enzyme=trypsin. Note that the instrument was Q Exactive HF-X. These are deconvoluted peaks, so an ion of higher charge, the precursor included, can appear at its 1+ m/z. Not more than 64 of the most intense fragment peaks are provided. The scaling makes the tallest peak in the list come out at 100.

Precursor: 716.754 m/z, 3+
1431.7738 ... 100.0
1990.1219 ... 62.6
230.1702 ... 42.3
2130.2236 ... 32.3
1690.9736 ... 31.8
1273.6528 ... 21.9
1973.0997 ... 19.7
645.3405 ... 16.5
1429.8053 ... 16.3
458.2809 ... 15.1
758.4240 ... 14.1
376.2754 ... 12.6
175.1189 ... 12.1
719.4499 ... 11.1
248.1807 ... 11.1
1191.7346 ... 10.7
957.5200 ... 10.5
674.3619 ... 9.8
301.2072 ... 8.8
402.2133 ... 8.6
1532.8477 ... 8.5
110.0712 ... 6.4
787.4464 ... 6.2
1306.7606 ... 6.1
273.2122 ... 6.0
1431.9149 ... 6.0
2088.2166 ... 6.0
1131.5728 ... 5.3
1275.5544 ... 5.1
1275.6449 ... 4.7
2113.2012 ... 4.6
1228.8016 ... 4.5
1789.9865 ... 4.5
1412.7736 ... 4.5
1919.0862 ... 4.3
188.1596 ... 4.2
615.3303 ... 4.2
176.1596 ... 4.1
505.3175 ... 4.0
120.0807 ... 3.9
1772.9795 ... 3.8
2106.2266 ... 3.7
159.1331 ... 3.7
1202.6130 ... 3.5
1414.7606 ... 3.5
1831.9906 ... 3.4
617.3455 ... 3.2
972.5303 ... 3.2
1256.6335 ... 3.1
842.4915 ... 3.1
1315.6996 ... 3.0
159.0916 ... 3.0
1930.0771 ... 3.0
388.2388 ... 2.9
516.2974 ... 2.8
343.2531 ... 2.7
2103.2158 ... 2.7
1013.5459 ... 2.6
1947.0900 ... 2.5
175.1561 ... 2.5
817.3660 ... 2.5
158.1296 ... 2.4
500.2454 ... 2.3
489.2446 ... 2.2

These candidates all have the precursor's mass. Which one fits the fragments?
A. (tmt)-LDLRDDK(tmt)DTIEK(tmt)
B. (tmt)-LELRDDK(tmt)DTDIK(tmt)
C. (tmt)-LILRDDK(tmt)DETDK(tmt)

Selected: A, (tmt)-LDLRDDK(tmt)DTIEK(tmt).

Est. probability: 0.99
Matched peaks: y(1) at 376.2754; y(2) at 505.3175; y(4) at 719.4499; y(6) at 1191.7346; y(7) at 1306.7606; y(10) at 1690.9736; b(1) at 343.2531; b(2) at 458.2809; b(5) at 842.4915; b(6) at 957.5200; b(8) at 1429.8053; b(11) at 1772.9795; b(8)-NH3 at 1412.7736; internal-DLRD at 500.2454; whole tag at 230.1702